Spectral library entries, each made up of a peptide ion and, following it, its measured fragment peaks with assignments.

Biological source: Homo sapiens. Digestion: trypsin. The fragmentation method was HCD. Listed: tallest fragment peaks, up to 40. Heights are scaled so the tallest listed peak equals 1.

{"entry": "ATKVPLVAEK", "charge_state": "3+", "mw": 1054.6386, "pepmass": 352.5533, "peaks": [[74.061, 0.07, "y1^2"], [84.045, 0.10, "imm E-H2O"], [84.082, 0.47, "imm K-NH3"], [86.097, 1.00, "imm L/I"], [102.056, 0.10, "imm E"], [110.072, 0.08], [115.087, 0.07], [120.081, 0.32], [129.103, 0.75, "y1-H2O"], [130.087, 0.29, "y1-NH3"], [143.118, 0.09, "int. VA-CO"], [147.113, 0.57, "y1"], [171.113, 0.13, "int. VA"], [173.093, 0.13, "b2"], [173.129, 0.05], [175.119, 0.14], [183.150, 0.16, "int. PL-CO"], [191.119, 0.06], [201.087, 0.06, "int. AE"], [211.145, 0.07, "int. PL"], [230.150, 0.08, "int. TK"], [235.161, 0.16], [240.134, 0.11], [244.166, 0.09], [249.159, 0.08, "b5^2"], [258.146, 0.30, "y2-H2O"], [276.156, 0.21, "y2"], [291.703, 0.09], [301.189, 0.09, "b3"], [324.804, 0.06], [343.647, 0.12], [347.194, 0.49, "y3"], [382.246, 0.19, "b4-H2O"], [398.239, 0.07], [400.257, 0.42, "b4"], [446.262, 0.41, "y4"], [497.309, 0.18, "b5"], [606.350, 0.09], [610.396, 0.09, "b6"], [656.401, 0.13, "y6"]]}
Probability: 0.99

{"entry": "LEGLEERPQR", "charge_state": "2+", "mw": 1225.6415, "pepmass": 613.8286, "peaks": [[86.097, 0.96, "imm L/I"], [101.072, 0.16, "imm Q"], [102.056, 0.19, "imm E"], [110.072, 0.25], [112.088, 0.14, "imm R-NH3"], [120.081, 0.10], [129.103, 0.30], [130.087, 0.11], [136.062, 0.16], [136.076, 0.12], [147.113, 0.19], [152.057, 0.15], [153.450, 0.10], [175.119, 0.58, "y1"], [187.072, 0.11, "int. EG"], [215.140, 0.33, "a2"], [243.134, 0.24, "b2"], [249.160, 0.10], [258.109, 0.14], [278.670, 0.18], [300.156, 0.20, "b3"], [343.191, 0.33, "y5^2"], [373.214, 0.09], [400.232, 0.28, "y3"], [492.766, 1.00, "y8^2"], [556.335, 0.10, "y4"], [557.284, 0.09, "y9^2"], [585.261, 0.14], [596.311, 0.21], [604.825, 0.15, "prec-H2O^2"], [605.323, 0.17, "prec-H2O^2 13C"], [605.812, 0.09], [668.352, 0.10, "y5-NH3"], [695.285, 0.09], [797.395, 0.16, "y6-NH3"], [827.426, 0.11, "b7"], [855.311, 0.09], [967.496, 0.27, "y8-NH3"], [968.518, 0.09], [1052.535, 0.11, "b9"]]}
Probability: 0.99

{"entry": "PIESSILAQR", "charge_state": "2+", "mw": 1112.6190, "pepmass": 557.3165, "peaks": [[84.045, 0.22, "imm E-H2O"], [84.082, 0.37], [86.097, 1.00, "imm L/I"], [87.056, 0.05], [88.040, 0.05], [101.072, 0.14, "imm Q"], [102.056, 0.16, "imm E"], [110.072, 0.25], [120.081, 0.29], [129.066, 0.05], [129.103, 0.31], [130.087, 0.14], [136.076, 0.42], [147.113, 0.20], [155.118, 0.10], [159.113, 0.06], [175.119, 0.22, "y1"], [183.150, 0.98, "a2"], [187.108, 0.06], [199.181, 0.05], [201.123, 0.06, "int. SI"], [211.145, 0.32, "b2"], [215.140, 0.05], [242.150, 0.12], [258.145, 0.05], [260.197, 0.05], [286.153, 0.06, "y2-NH3"], [340.189, 0.11, "b3"], [374.218, 0.06, "y3"], [487.301, 0.09, "y4"], [600.385, 0.06, "y5"], [601.346, 0.07], [687.421, 0.10, "y6"], [761.373, 0.22], [774.448, 0.26, "y7"], [775.463, 0.07], [874.459, 0.08], [885.487, 0.07, "y8-H2O"], [903.492, 0.59, "y8"], [1016.576, 0.13, "y9"]]}
Probability: 0.99

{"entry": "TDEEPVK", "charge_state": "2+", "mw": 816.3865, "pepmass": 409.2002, "peaks": [[70.066, 0.50, "imm P"], [72.082, 0.60, "imm V"], [74.061, 1.00, "a1"], [84.045, 0.50, "imm E-H2O"], [84.082, 0.68, "imm K-NH3"], [86.097, 0.90], [88.040, 0.18, "imm D"], [101.072, 0.30], [102.056, 0.22, "imm E"], [110.072, 0.15], [112.051, 0.12], [115.087, 0.17], [120.082, 0.09], [129.066, 0.18], [129.103, 0.74, "y1-H2O"], [130.087, 0.39, "y1-NH3"], [143.082, 0.12], [145.098, 0.11], [147.113, 0.74, "y1"], [157.134, 0.11], [166.073, 0.24], [169.098, 0.21], [169.134, 0.15, "int. PV-CO"], [171.077, 0.35], [175.119, 0.27], [187.145, 0.22], [189.088, 0.30, "a2"], [197.129, 0.16, "int. PV"], [201.124, 0.17], [217.082, 0.40, "b2"], [218.150, 0.09], [234.147, 0.12], [245.078, 0.08, "int. DE"], [330.659, 0.13], [333.179, 0.10], [343.235, 0.59, "y3"], [454.269, 0.12, "y4-H2O"], [601.320, 0.19, "y5"], [604.263, 0.09], [716.347, 0.17, "y6"]]}
Probability: 0.95

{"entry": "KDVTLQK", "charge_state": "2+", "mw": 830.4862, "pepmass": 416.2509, "peaks": [[70.066, 0.20], [72.082, 0.10, "imm V"], [74.061, 0.05, "imm T"], [84.045, 0.17, "imm Q-NH3"], [84.082, 1.00, "imm K-NH3"], [86.097, 0.25, "imm L/I"], [101.072, 0.13, "imm Q"], [101.108, 0.06, "a1"], [102.056, 0.08], [110.072, 0.41], [112.051, 0.06], [112.088, 0.05], [129.067, 0.07], [129.103, 0.55, "y1-H2O"], [130.087, 0.19, "y1-NH3"], [143.118, 0.13], [147.113, 0.28, "y1"], [173.129, 0.13], [175.120, 0.18], [181.109, 0.10], [187.145, 0.06], [201.123, 0.05], [209.105, 0.13], [215.140, 0.04], [218.151, 0.05], [226.119, 0.04, "b2-H2O"], [227.103, 0.04, "b2-NH3"], [240.134, 0.05], [257.160, 0.06, "y2-H2O"], [258.145, 0.08, "y2-NH3"], [272.670, 0.04], [273.172, 0.10], [275.172, 0.05, "y2"], [316.152, 0.05, "int. DVT"], [399.195, 0.06], [407.742, 0.10, "prec-NH3^2"], [588.373, 0.05, "y5"], [623.316, 0.08], [694.354, 0.06], [703.400, 0.09, "y6"]]}
Probability: 0.98